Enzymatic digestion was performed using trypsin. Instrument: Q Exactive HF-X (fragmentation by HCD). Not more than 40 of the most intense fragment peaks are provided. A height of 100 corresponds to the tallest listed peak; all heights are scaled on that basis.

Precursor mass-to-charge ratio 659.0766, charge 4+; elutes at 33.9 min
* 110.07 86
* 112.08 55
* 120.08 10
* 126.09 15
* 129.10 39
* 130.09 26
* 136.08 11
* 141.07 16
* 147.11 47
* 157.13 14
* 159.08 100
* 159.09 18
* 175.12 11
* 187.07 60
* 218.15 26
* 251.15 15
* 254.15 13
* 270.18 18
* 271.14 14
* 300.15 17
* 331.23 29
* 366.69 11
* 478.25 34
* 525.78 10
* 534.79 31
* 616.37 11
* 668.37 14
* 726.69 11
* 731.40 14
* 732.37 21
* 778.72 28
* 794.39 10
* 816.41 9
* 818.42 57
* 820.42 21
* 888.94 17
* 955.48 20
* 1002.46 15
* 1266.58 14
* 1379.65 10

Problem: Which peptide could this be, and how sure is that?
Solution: DAIK(+27.99)NTWHVEEVDLHSDVADLAK, 0.85

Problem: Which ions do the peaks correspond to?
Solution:
147.11	y1
218.15	y2
331.23	y3
731.40	y7
818.42	y8
955.48	y9
478.25	y9(2+)
534.79	y10(2+)
820.42	y15(2+)
888.94	y16(2+)
726.69	y19(3+)
778.72	y20(3+)
816.41	y21(3+)
187.07	b2
300.15	b3
129.10	y1-H2O
130.09	y1-NH3
525.78	y10-H2O(2+)
159.08	a2
251.15	internal-LH
270.18	internal-IK(+27.99)
271.14	internal-K(+27.99)N
110.07	imm(H)
159.09	imm(W)

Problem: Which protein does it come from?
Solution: Ribonucleoside-diphosphate reductase subunit beta (nrdM, Q9K3C2), residues 37 to 59.

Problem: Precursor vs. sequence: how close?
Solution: We calculate m/z 659.0765, so the error is +0.1 ppm.

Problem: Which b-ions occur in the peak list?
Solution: b2 and b3.